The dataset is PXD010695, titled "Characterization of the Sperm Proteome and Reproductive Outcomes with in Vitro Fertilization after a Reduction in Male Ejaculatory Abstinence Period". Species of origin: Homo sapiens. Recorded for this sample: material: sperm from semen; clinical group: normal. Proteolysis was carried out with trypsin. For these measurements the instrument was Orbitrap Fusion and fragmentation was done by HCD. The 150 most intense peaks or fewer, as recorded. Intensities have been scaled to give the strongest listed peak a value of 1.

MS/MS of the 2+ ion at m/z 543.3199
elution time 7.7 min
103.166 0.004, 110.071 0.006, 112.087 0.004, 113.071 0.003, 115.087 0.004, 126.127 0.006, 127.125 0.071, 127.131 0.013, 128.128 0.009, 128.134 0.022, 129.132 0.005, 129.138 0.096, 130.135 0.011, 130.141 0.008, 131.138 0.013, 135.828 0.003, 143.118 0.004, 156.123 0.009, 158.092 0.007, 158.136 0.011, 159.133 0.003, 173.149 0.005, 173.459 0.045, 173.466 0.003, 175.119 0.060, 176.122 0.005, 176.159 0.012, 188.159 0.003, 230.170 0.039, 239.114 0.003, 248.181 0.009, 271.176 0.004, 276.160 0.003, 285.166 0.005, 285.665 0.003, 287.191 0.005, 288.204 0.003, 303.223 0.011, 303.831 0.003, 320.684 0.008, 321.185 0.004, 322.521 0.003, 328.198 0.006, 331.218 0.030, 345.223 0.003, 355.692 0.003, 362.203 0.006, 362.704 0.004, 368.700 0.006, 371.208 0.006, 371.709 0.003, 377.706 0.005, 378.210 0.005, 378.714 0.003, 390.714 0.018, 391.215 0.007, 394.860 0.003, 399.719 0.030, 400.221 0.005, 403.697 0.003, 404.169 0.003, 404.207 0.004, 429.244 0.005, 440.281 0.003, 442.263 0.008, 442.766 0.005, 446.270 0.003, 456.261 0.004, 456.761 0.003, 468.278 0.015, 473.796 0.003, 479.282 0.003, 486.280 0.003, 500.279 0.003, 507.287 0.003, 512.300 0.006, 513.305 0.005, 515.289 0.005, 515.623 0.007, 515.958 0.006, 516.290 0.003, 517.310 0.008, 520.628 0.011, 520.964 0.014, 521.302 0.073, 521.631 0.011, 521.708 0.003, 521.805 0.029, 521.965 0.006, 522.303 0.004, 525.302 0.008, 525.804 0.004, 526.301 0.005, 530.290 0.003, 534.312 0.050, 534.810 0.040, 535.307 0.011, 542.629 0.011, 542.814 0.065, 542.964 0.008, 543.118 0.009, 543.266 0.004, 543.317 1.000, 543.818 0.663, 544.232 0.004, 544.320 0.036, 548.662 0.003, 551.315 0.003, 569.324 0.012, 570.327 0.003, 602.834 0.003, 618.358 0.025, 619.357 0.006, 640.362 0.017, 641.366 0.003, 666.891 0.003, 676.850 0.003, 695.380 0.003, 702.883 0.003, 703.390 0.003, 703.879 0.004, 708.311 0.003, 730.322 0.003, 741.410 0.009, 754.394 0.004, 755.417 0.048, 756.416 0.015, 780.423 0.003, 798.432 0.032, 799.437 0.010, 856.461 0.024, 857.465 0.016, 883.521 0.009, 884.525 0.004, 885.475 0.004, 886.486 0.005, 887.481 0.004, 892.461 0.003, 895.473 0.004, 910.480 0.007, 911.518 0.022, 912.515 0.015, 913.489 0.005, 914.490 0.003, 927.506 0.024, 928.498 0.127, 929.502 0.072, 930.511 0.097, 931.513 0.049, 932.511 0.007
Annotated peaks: y1 175.119; y2 288.204; y3 345.223; y4 446.270; y5 517.310; y6 618.358; y7 755.417; y7++ 378.210; b1 331.218; b2 468.278; b3 569.324; b4 640.362; b4++ 320.684; b5 741.410; b5++ 371.208; b6 798.432; b6++ 399.719; b7 911.518; b7++ 456.261; y1-NH3 158.092; y2-NH3 271.176; y3-NH3 328.198; y4-NH3 429.244; y5-NH3 500.279; b3-H2O 551.315; b5-H2O++ 362.203; b6-H2O 780.423; b6-H2O++ 390.714; a1 303.223; a2 440.281; a7 883.521; precursor-H2O++ 534.312; precursor++ 543.317; imm. H 110.071; imm. R-NH3 112.087; cleaved tag 230.170; reporter ion 126.127; reporter ion 127.125; reporter ion 127.131; reporter ion 128.128; reporter ion 128.134; reporter ion 129.132; reporter ion 129.138; reporter ion 130.135; reporter ion 130.141; reporter ion 131.138; y1 iso1 176.122; b4++ iso1 321.185; b5-H2O++ iso1 362.704; b5++ iso1 371.709; y7++ iso1 378.714; b6-H2O++ iso1 391.215; b6++ iso1 400.221; b7++ iso1 456.761; precursor-H2O++ iso1 534.810; precursor-H2O++ iso2 535.307; precursor++ iso1 543.818; precursor++ iso2 544.320; b3 iso1 570.327; y6 iso1 619.357; b4 iso1 641.366; y7 iso1 756.416; b6 iso1 799.437; a7 iso1 884.525; b7 iso1 912.515
Sequence: (tmt)-THTATGIR (99%)
PTMs: a TMT 6/10/11-plex tag on the N-terminus | Error: +5.6 ppm | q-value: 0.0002 | Source protein: Integrin alpha-M (ITGAM, P11215) | Protein positions: 225-232 | Taxon: Homo sapiens